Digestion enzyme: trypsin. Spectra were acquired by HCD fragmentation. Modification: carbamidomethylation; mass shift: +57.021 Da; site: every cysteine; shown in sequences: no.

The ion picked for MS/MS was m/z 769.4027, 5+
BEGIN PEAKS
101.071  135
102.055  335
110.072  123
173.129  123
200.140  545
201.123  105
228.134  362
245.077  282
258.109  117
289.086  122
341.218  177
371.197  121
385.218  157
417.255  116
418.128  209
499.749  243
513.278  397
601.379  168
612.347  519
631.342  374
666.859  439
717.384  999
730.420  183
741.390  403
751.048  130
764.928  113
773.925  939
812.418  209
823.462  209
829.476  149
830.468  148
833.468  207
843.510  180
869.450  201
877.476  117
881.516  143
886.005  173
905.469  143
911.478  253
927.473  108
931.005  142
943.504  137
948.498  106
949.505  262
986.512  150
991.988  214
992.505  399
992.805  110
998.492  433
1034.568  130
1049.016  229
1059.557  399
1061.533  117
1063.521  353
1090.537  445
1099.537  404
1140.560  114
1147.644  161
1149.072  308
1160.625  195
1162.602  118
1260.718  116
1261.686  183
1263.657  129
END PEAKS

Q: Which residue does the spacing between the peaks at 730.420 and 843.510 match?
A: The gap is 113.090, which matches leucine or isoleucine (L/I), residue mass 113.084.

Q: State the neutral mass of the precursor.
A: Take the m/z, subtract 1.00728, multiply what remains by 5, and you get 3841.977 Da.

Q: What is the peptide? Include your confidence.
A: RLDQVEQELNELRETEGGTVLTATTSELEAINKR 0.99

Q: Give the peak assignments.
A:
mz,ion
101.071,Q immonium
102.055,E immonium
173.129,int. TV-CO
200.140,int. QV-CO
201.123,int. TV
228.134,int. QV
258.109,int. EQ
371.197,b6++
385.218,b3+
417.255,y3+
499.749,b8++
513.278,b4+
601.379,y5+
612.347,b5+
631.342,y11++
666.859,y12++
717.384,y13++
730.420,y6+
741.390,b6+
764.928,y14-H2O++
773.925,y14++
823.462,y15++
843.510,y7+
869.450,b7+
911.478,y25+++
927.473,b15++
931.005,y18++
991.988,b16++
998.492,b8+
1049.016,b18++
1090.537,b19-H2O++
1099.537,b19++
1140.560,b20-NH3++
1149.072,b20++
1160.625,y10+
1261.686,y11+

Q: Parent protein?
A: Structural maintenance of chromosomes protein 3 (SMC3, Q9UQE7), residues 839 to 872.

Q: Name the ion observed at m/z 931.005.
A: The signal at m/z 931.005 is annotated y18++: the last 18 residues (GGTVLTATTSELEAINKR), charge 2+.

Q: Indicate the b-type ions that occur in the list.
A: b3, b4, b5, b6, b7, b8, b15, b16, b18, b19 and b20.

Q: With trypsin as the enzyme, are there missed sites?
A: 3 missed: after R1, R13 and K33.